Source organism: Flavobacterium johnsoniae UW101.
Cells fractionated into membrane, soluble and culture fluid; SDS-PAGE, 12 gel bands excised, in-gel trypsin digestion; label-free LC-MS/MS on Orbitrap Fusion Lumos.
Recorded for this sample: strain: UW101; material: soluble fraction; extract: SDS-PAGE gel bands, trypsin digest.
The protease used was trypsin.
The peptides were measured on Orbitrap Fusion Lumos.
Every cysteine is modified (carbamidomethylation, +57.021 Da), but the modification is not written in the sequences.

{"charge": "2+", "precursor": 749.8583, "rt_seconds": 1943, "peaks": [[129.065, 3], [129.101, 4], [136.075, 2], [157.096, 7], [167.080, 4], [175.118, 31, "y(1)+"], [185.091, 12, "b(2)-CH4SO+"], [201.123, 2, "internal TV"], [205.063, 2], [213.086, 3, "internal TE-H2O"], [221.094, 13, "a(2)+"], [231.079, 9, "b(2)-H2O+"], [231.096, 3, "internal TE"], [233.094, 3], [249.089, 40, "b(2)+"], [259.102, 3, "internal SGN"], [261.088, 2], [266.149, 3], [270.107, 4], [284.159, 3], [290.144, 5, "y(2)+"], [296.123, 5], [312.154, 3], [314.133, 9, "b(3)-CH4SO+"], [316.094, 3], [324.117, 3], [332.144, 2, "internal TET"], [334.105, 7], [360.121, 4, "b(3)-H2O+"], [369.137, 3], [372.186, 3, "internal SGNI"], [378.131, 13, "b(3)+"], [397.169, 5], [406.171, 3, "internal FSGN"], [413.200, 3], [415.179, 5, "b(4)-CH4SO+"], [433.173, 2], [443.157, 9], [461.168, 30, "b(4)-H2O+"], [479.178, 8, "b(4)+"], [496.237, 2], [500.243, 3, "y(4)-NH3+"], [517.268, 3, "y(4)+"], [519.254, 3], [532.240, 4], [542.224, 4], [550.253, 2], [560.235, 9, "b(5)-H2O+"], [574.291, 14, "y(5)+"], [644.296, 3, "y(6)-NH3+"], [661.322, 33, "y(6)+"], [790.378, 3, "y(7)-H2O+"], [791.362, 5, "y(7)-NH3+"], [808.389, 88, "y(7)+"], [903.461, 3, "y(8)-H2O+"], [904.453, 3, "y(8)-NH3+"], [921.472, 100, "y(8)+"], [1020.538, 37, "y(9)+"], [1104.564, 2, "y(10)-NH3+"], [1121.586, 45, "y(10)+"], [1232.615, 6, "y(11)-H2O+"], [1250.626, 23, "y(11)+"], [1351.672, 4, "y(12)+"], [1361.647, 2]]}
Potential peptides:
  M[Oxidation]TETVIFSGNIDR: 0.99
Modified residues: oxidation on M1; Molecular formula: C63H103N17O23S; Monoisotopic mass: 1497.7133 Da; Source protein: L,D-TPase catalytic domain-containing protein (Fjoh_1328, A5FKB7); Taxon: Flavobacterium johnsoniae; Precursor neutral mass: 1497.702 Da; Order not shown by the fragments: N10-I11